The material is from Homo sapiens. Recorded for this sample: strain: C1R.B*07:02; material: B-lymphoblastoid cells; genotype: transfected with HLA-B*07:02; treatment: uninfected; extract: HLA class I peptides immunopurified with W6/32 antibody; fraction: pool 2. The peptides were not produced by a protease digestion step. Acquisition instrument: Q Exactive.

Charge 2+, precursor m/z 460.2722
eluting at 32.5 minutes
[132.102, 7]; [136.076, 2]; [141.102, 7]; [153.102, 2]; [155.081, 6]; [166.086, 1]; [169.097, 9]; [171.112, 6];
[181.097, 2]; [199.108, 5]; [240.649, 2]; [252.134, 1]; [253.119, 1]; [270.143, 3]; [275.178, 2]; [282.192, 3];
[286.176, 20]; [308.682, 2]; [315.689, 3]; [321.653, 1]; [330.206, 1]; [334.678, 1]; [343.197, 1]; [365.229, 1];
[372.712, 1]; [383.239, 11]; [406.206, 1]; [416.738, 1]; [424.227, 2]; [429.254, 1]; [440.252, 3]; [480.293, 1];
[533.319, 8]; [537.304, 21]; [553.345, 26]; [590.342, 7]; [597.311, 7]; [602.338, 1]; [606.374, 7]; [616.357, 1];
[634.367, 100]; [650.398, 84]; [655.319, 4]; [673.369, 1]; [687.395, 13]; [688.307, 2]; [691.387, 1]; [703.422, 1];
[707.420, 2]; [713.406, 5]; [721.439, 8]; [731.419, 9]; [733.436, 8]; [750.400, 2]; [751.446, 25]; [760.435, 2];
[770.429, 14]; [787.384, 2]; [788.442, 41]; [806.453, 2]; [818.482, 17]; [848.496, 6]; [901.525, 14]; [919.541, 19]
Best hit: APTPPRPAL
Conf.: 99%
Chemical formula: C42H70N12O11 | Mass error: +1.2 ppm | Share of listed intensity explained: 46% | Backbone bonds with an ion: 5 of 8 | From protein: Transcription factor IIIA (GTF3A, Q92664) | Protein positions: 28-36 | Species: Homo sapiens | Observed mass: 918.530 Da | Order not shown by the fragments: P5-A8
Peak identities: 132.102 y_1, 141.102 a_2, 169.097 b_2, 171.112 internal-PT-CO, 181.097 internal-PT-H2O, 199.108 internal-PT, 252.134 b_3-H2O, 270.143 b_3, 553.345 y_5, 602.338 b_6-H2O, 650.398 y_6, 733.436 y_7-H2O, 751.446 y_7, 770.429 b_8-H2O, 788.442 b_8, 848.496 y_8, 919.541 prec